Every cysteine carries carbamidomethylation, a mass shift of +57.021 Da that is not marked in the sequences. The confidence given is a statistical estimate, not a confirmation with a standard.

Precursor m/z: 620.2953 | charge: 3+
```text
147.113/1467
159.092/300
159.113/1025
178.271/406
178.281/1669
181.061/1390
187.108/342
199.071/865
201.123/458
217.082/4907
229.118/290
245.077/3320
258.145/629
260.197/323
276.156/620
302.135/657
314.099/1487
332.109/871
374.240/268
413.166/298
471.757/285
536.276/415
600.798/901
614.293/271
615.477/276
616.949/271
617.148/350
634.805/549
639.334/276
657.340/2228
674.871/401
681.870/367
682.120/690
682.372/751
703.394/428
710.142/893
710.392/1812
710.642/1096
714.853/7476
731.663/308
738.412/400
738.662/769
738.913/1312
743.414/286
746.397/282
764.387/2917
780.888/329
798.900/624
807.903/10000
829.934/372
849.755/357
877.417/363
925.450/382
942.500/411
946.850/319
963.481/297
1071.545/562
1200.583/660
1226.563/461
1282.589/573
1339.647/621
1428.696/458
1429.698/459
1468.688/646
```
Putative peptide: DESVDLEEFRSYLEK (firm, 99%)
Monoisotopic mass: 1857.8632 Da
Explained intensity: 68%
Backbone bonds with an ion: 10 of 14
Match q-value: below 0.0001
Taxon: Homo sapiens
Assigned peaks:
147.113 → y1
159.113 → internal-SV-28
187.108 → internal-SV
201.123 → internal-DL-28
217.082 → a2
229.118 → internal-DL
245.077 → b2
258.145 → y2-18
276.156 → y2
302.135 → internal-SVD
314.099 → b3-18
332.109 → b3
413.166 → b4-18
471.757 → y7^2+
536.276 → y8^2+
600.798 → y9^2+
614.293 → parent-18^3+
639.334 → y5
657.340 → y10^2+
714.853 → y11^2+
764.387 → y12^2+
798.900 → y13-18^2+
807.903 → y13^2+
942.500 → y7
1071.545 → y8
1200.583 → y9
1428.696 → y11
1429.698 → y11 isotope

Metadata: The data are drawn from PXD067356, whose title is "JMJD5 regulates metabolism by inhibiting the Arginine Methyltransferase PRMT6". Species in the dataset: Homo sapiens and Mus musculus. The sample: genotype: JMJD5 catalytically dead mutant. Proteins were subjected to digestion with trypsin. The fragmentation method was HCD, and the measurements were made on Orbitrap Fusion Lumos.